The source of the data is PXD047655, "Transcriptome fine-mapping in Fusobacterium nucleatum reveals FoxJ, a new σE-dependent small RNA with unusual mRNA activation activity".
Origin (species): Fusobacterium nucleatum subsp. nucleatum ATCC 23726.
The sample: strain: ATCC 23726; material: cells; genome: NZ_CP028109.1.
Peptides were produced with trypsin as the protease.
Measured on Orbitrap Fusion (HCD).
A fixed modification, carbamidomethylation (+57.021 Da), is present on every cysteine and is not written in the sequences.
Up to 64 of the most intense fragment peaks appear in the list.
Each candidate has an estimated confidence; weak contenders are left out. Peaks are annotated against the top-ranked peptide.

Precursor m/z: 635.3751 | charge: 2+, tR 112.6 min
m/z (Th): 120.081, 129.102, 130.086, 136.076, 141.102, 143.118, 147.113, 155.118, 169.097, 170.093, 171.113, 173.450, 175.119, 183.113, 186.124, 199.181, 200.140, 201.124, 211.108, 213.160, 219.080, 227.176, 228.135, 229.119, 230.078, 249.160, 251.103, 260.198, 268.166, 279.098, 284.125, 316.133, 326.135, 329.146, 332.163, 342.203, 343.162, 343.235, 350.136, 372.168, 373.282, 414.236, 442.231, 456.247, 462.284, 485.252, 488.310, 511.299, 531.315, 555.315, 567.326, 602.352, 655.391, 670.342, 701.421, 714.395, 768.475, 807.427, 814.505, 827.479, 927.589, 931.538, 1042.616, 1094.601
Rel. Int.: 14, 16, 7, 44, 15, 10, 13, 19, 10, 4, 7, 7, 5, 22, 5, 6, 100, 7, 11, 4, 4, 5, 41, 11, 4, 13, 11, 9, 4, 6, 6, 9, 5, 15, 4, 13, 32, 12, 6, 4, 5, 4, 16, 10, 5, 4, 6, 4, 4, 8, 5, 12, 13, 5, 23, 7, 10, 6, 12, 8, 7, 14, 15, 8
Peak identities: 129.102 [y1-H2O]; 130.086 [y1-NH3]; 147.113 [y1]; 199.181 [int(LI-CO)]; 200.140 [a2]; 201.124 [int(LD-CO)]; 211.108 [b2-NH3]; 213.160 [int(IV)]; 227.176 [int(LI)]; 228.135 [b2]; 229.119 [int(LD)]; 230.078 [int(ND)]; 260.198 [y2]; 326.135 [b3-NH3]; 329.146 [int(VND)]; 342.203 [int(LDL)]; 343.162 [b3]; 373.282 [y3]; 456.247 [b4]; 488.310 [y4]; 602.352 [y5]; 701.421 [y6]; 814.505 [y7]; 927.589 [y8]; 1042.616 [y9]
Top candidate: NLDLIVNDLIK
Confidence in the match: 0.99
Elemental formula: C57H100N14O18; Share of listed intensity explained: 52%; Taxon: Fusobacterium nucleatum; Measured neutral mass: 1268.736 Da; Order not fixed by the main ion series: N1-L2
Probable second peptide in the scan: NIVDYADATILSFHPVK (3+, m/z 635.01): 343.235 [y3]; 442.231 [b4]; 714.395 [y6]; 827.479 [y7]